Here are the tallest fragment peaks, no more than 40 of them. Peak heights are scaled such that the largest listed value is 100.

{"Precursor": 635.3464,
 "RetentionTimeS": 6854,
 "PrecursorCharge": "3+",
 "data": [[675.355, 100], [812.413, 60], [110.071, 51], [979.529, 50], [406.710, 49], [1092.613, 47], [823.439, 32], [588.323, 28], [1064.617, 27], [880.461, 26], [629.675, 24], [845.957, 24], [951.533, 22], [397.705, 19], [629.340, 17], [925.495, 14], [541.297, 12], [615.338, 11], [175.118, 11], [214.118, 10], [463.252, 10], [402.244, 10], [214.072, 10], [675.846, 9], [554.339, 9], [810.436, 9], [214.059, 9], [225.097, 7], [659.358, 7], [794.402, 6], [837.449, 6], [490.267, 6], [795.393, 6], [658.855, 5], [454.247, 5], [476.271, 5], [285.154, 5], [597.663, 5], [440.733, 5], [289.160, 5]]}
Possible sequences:
1) GGVALRPGDGVIHSWLNR	very strong
Modified residues: none | Formula: C84H134N28O23 | Precursor error: -0.2 ppm | Cleavages seen: 12 of 17 | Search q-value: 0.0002 | Protein match: Aconitate hydratase B (acnB, B9L6J0) | Location: 462-479 | Precursor neutral mass: 1903.017 Da | Residues whose order the peaks leave open: G1-V3, L5-R6, P7-D9
Labelled peaks:
675.355	y5
812.413	y6
110.071	imm H
979.529	b11
406.710	y6(2+)
1092.613	b12
823.439	b9
588.323	y4
1064.617	a12
880.461	b10
629.675	precursor-17(3+)
845.957	y15(2+)
951.533	a11
397.705	y6-18(2+)
629.340	precursor-18(3+)
925.495	y7
541.297	y9(2+)
615.338	b13(2+)
175.118	y1
214.118	b3
463.252	y7(2+)
402.244	y3
675.846	y12(2+)
554.339	b6
810.436	y14(2+)
225.097	internal HS
659.358	b14(2+) iso1
794.402	y6-18
837.449	y15-17(2+)
490.267	b11(2+)
795.393	y6-17
658.855	b14(2+)
454.247	y7-18(2+)
285.154	b4
440.733	b10(2+)
289.160	y2

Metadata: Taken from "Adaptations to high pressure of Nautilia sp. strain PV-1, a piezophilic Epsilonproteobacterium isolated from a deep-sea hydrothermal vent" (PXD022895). Sample: Nautilia sp. PV-1. Recorded for this sample: strain: PV-1; material: cells; genome: NZ_CP026530. enzyme=trypsin. Instrument: Q Exactive HF.